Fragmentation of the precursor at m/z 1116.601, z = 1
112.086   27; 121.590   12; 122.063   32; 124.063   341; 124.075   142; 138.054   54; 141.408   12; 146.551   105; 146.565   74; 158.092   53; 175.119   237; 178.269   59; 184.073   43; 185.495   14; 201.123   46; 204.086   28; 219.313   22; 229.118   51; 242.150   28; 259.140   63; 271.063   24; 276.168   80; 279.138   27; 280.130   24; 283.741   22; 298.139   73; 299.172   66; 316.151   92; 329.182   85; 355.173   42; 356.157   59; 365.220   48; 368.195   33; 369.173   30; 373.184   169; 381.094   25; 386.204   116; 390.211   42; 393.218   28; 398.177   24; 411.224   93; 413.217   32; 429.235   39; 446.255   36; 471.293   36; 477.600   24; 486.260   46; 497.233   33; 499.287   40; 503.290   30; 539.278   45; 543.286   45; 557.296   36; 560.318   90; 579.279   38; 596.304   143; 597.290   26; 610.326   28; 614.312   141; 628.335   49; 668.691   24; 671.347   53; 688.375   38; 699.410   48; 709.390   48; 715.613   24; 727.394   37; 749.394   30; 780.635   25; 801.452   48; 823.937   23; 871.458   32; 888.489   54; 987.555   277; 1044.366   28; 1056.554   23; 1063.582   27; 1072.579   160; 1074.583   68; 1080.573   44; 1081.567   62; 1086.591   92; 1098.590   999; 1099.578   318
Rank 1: EVSLQGINTR
How sure: 0.99
Modifications: none | Calculated mass: 1115.5935 Da | Explained intensity: 55% | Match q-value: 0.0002 | Protein: Actin-binding protein WASF2 (WASF2, Q9Y6W5) | Observed mass: 1115.594 Da
Marked peaks: 175.119 is y1 +R | 276.168 is y2 +T | 390.211 is y3 +N | 503.290 is y4 +I | 560.318 is y5 +G | 688.375 is y6 +Q | 801.452 is y7 +L | 888.489 is y8 +S | 987.555 is y9 +V | 229.118 is b2 +EV | 316.151 is b3 +S | 429.235 is b4 +L | 557.296 is b5 +Q | 614.312 is b6 +G | 727.394 is b7 +I | 543.286 is y5-NH3 | 671.347 is y6-NH3 | 871.458 is y8-NH3 | 539.278 is b5-H2O | 596.304 is b6-H2O | 597.290 is b6-NH3 | 709.390 is b7-H2O | 201.123 is a2 | 1098.590 is prec-H2O | 1099.578 is prec-NH3 | 242.150 is int LQ | 299.172 is int LQG | 329.182 is int SLQ | 386.204 is int SLQG | 413.217 is int QGIN | 112.086 is immonium R-NH3

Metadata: organism=Homo sapiens. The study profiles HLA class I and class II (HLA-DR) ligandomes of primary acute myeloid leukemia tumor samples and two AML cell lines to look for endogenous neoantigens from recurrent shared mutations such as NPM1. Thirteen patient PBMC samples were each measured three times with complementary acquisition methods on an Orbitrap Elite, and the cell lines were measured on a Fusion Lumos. Sample details: clinical group: acute myeloid leukemia; extract: HLA-bound peptides (immunoprecipitation). The workflow contained no protease digestion step. Fragmentation was done with HCD.